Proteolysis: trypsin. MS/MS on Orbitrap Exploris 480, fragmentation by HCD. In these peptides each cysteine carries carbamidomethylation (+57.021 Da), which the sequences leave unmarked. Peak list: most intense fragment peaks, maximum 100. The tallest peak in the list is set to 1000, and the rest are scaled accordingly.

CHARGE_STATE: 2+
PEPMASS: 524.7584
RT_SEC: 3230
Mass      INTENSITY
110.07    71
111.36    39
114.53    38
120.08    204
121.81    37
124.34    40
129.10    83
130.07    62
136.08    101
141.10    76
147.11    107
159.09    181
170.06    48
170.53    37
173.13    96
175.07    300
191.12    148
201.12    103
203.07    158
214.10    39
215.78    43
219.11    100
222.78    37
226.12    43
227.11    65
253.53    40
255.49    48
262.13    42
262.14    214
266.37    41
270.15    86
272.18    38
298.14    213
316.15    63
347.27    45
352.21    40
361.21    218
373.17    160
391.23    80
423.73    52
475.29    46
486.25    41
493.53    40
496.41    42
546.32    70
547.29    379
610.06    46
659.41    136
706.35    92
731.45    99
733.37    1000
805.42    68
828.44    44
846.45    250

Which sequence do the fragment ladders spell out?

Precursor: m/z 524.7584; charge: 2+; neutral mass: 1047.502 Da.

y ladder, read from the C-terminal end, beginning with water plus a proton (19.018):
y1 147.11: +128.09 = K
y2 262.14: +115.03 = D
y3 361.21: +99.07 = V
y4 547.29: +186.08 = W
y5 733.37: +186.08 = W
y6 846.45: +113.08 = L/I
From the final y ion to the whole peptide (MH+): 202.06 = tentatively A + M, or D + S, order unknown

b-ion series, N-terminus onward, starting at 1.007 (a proton):
b2 203.07: +202.06 = tentatively A + M, or D + S, order unknown
b3 316.15: +113.08 = L/I

That gives {202.06}LWWVDK; these steps do not settle the rest. Mass does not tell L from I, so L stands for either.

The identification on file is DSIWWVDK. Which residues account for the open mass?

- DS: calculated 202.059, observed 202.06
Peptide mass: 1047.503 Da (calculated).

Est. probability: 0.99
Fragment annotation: 129.10 = y1-H2O | 147.11 = y1 | 159.09 = immonium W | 173.13 = int SI-CO | 175.07 = a2 | 201.12 = int SI | 203.07 = b2 | 262.14 = y2 | 298.14 = b3-H2O | 316.15 = b3 | 361.21 = y3 | 373.17 = int WW | 423.73 = y6^2 | 486.25 = int IWW | 547.29 = y4 | 733.37 = y5 | 828.44 = y6-H2O | 846.45 = y6